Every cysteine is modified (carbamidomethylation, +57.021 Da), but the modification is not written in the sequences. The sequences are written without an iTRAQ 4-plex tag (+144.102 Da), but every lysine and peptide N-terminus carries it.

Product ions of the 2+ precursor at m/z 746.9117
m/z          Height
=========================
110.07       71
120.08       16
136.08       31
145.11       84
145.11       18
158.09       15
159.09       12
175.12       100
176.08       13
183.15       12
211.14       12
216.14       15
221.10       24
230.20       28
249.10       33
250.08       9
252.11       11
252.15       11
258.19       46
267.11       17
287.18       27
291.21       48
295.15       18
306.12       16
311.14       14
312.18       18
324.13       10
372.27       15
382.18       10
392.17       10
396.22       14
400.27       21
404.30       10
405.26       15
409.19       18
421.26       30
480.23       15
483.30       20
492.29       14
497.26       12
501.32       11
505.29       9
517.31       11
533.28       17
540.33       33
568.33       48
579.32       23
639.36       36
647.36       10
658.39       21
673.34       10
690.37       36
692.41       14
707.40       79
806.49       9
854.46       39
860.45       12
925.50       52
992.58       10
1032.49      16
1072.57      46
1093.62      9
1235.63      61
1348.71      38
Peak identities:
110.07 H immonium
120.08 F immonium
136.08 Y immonium
145.11 tag ion
158.09 y1-NH3
175.12 y1
183.15 internal PL-CO
211.14 internal PL
230.20 a1
252.11 internal NH
258.19 b1
295.15 y2-NH3
311.14 internal YF
312.18 y2
382.18 internal YFA
396.22 internal PLAN
409.19 y3-NH3
421.26 b2
480.23 y4-NH3
497.26 y4
533.28 internal PLANH
540.33 a3
568.33 b3
639.36 b4
690.37 y6-NH3
707.40 y6
854.46 y7
925.50 y8
1072.57 y9
1235.63 y10
Hits:
#1 IYFAFPLANHR, high
Modified residues: only the fixed ones
Molecular formula: C70[13C]3H105N18[15N]O15
Theoretical neutral mass: 1491.8109 Da
Intensity explained: 65%
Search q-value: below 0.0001
From protein: GPI inositol-deacylase (Pgap1, Q3UUQ7)
Location: 368-378
Organism: Mus musculus
Observed mass: 1491.809 Da

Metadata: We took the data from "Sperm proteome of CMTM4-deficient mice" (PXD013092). Species: Mus musculus. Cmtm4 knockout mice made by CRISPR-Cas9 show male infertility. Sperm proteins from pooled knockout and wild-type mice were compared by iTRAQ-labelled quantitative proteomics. Recorded for this sample: material: sperm; itraq mix: Cmtm4 knockout and wild type. The protein sample was treated with trypsin for digestion. For these measurements the instrument was Q Exactive.